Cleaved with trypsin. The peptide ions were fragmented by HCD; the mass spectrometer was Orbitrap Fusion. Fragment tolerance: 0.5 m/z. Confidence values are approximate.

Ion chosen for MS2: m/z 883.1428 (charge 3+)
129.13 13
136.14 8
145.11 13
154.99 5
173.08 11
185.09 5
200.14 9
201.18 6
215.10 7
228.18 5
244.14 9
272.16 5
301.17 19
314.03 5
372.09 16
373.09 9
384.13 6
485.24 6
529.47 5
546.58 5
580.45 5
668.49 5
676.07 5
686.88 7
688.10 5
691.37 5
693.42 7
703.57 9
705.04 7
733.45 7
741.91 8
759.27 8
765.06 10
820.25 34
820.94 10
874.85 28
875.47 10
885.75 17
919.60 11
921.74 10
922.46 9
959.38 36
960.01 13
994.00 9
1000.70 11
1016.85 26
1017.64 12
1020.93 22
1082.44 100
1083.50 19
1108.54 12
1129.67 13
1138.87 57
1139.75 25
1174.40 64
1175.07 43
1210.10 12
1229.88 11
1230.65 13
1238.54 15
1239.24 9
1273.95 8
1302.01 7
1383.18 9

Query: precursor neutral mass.
The value is 2646.407 Da, the product of (m/z − 1.00728) and 3.

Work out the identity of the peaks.
693.42,y5
919.60,y7 +LI
1129.67,y9 +PL
885.75,y14^2+
959.38,y15^2+ +F
1016.85,y16^2+ +D
1082.44,y17^2+ +M
1138.87,y18^2+ +I
1174.40,y19^2+ +A
1238.54,y20^2+ +Q
1273.95,y21^2+ +A
173.08,b2 +TA
301.17,b3 +Q
372.09,b4 +A
485.24,b5 +I
703.57,b12^2+
921.74,b16^2+
154.99,b2-H2O
145.11,a2

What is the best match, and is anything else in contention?
TAQAIMDFNKERLPLLIFANWR
Match confidence: confident

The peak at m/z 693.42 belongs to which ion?
m/z 693.42 = y5; the last 5 residues (FANWR), charge 1+.

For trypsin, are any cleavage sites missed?
n = 2; after K10 and R12.